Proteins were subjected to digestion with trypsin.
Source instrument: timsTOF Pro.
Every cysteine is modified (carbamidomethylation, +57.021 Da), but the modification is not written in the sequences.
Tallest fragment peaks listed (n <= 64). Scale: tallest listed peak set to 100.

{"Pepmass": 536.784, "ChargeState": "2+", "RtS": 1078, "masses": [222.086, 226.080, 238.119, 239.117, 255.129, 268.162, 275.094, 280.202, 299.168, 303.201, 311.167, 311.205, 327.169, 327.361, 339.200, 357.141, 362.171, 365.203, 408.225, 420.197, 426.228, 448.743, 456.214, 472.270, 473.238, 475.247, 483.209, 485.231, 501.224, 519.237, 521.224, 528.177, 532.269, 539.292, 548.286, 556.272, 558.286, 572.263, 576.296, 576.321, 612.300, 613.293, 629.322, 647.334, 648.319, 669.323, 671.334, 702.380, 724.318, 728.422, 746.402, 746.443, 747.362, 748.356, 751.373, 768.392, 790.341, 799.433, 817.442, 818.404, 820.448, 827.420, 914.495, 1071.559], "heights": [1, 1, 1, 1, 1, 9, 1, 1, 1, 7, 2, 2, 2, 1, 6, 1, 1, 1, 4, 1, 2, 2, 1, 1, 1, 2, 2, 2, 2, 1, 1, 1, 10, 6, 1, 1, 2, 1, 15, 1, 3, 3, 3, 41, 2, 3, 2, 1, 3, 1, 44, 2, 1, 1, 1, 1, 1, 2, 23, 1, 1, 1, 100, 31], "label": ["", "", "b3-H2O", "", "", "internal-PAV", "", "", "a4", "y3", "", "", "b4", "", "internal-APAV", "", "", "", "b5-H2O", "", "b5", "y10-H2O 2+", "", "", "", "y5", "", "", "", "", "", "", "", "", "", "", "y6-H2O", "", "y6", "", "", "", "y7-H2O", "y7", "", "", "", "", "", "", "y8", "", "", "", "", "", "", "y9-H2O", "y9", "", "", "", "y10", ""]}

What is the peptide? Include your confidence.
* SAPAVATGDGVK (prob. 99%)

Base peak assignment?
You are looking at y10 at m/z 914.495, which corresponds to the last 10 residues (PAVATGDGVK), charge 1+.

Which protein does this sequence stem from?
Outer membrane protein (CCNA_03609, A0A0H3CCM9), residues 377 to 388.